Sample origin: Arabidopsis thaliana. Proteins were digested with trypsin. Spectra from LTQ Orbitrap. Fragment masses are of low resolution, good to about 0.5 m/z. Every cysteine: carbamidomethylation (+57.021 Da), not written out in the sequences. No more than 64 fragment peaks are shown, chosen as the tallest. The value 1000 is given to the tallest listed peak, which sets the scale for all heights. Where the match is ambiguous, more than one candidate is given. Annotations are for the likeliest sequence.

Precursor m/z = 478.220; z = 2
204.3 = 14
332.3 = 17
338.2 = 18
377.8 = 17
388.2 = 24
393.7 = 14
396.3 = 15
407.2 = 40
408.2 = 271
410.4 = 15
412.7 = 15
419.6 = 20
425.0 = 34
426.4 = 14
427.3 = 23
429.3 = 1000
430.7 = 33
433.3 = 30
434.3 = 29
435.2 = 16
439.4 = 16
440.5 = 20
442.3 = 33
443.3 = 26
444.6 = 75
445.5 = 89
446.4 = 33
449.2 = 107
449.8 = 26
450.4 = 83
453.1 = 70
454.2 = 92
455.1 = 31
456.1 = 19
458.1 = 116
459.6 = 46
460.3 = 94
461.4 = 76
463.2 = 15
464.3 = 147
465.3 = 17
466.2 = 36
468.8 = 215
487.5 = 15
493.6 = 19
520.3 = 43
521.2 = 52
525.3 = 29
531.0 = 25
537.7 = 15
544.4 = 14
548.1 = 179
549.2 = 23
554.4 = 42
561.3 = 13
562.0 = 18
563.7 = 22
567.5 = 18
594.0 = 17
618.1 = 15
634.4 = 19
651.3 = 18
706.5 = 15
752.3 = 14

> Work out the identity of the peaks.
a4+ 407.2, y4+ 408.2, parent-H3PO4++ 429.3, b5-H3PO4+ 450.4, a5+ 520.3, y5+ 521.2, b5+ 548.1, b5+ isotope 549.2

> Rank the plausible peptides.
* S[Phospho]GPLIGM[Oxidation]GK: probable

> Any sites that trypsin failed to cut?
No, none.